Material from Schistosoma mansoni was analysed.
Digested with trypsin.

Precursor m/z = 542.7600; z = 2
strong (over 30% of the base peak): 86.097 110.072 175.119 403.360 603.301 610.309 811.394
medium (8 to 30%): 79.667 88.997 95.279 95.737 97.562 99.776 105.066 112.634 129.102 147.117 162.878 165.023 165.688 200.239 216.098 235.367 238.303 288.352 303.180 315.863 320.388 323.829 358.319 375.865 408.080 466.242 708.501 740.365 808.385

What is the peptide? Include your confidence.
* IC[+57.0215]AHHYQR (99%)

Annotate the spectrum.
L/I immonium = 86.097, H immonium = 110.072, y(1) = 175.119, y(2) = 303.180, y(3) = 466.242, y(4) = 603.301, y(5) = 740.365, y(6) = 811.394

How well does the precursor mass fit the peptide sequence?
The calculated m/z equals 542.7589; accordingly, the error equals +2.0 ppm.

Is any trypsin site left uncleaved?
None were missed.

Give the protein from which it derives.
ANK_REP_REGION domain-containing protein (A0A5K4F8D2), residues 1920 to 1927; number of other genes with the same peptide: 1.

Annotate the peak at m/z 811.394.
At m/z 811.394 the ion is y(6), which denotes the last 6 residues (AHHYQR), charge 1+.